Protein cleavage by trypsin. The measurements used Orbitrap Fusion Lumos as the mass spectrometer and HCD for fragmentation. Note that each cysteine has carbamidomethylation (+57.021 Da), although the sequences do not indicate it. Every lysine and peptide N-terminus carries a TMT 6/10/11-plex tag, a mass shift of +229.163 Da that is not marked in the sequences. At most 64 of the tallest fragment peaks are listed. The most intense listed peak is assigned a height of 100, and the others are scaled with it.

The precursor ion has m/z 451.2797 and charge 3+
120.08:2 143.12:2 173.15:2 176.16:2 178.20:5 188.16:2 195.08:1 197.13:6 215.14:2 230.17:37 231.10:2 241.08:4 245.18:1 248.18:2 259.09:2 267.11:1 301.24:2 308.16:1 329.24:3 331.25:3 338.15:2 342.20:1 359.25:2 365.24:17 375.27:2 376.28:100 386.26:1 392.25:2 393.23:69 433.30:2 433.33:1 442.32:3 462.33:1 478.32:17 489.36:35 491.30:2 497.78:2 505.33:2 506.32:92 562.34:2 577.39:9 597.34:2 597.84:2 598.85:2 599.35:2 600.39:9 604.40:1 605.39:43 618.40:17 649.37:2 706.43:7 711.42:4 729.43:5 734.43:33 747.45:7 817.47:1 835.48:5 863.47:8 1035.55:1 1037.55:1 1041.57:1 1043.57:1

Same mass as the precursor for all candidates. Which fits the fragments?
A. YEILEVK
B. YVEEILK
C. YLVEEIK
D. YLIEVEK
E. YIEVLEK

C, sequence YLVEEIK. The b and y ion matches total 2 for A, 5 for B, 10 for C, 3 for D and 5 for E.

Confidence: 99%
Assigned peaks: 376.28 is y1; 489.36 is y2; 245.18 is y2^2+; 618.40 is y3; 747.45 is y4; 393.23 is b1; 506.32 is b2; 605.39 is b3; 734.43 is b4; 863.47 is b5; 359.25 is y1-NH3; 600.39 is y3-H2O; 729.43 is y4-H2O; 365.24 is a1; 478.32 is a2; 577.39 is a3; 706.43 is a4; 835.48 is a5; 231.10 is internal EE-CO; 241.08 is internal EE-H2O; 259.09 is internal EE; 230.17 is cleaved tag